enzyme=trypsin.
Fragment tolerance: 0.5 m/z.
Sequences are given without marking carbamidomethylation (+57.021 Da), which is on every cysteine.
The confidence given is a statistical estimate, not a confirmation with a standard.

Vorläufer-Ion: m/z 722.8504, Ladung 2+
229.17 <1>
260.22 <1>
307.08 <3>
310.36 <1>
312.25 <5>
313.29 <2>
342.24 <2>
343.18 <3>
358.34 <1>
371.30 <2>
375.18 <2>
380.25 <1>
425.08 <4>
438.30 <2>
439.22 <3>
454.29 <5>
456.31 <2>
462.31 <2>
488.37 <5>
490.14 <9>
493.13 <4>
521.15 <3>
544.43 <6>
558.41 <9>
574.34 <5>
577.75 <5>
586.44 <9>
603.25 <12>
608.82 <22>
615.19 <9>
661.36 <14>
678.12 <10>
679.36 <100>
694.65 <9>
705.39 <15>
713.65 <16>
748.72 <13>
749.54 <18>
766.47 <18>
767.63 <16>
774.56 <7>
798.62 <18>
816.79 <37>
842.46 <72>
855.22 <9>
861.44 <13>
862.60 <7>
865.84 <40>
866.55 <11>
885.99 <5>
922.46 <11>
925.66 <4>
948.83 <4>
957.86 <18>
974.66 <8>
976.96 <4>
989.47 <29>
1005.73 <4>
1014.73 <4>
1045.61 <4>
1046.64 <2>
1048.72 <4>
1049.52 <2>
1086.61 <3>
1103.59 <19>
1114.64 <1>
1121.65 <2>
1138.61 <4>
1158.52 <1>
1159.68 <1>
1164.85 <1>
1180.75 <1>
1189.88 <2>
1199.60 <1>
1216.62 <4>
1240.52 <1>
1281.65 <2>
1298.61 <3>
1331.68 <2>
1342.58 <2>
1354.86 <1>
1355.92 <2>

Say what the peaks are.
307.08 is y2 +CK, 454.29 is y3 +F, 679.36 is y5 +PQ, 842.46 is y6 +Y, 989.47 is y7 +F, 1103.59 is y8 +N, 1216.62 is y9 +L, 608.82 is y9 2+, 1331.68 is y10 +D, 229.17 is b2 +ID, 342.24 is b3 +L, 456.31 is b4 +N, 603.25 is b5 +F, 766.47 is b6 +Y, 1138.61 is b9 +PQF, 1298.61 is b10 +C, 661.36 is y5-H2O, 1086.61 is y8-NH3, 438.30 is b4-H2O, 439.22 is b4-NH3, 1281.65 is b10-NH3, 713.65 is precursor-H2O 2+

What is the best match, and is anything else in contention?
IDLNFYPQFCK, very high

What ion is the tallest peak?
You are looking at y5 at m/z 679.36, which corresponds to the last 5 residues (PQFCK), charge 1+.

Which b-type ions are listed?
b2, b3, b4, b5, b6, b9 and b10.

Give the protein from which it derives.
Uncharacterized protein (NWMN_0779, A0A0H3KBN3), residues 52 to 62.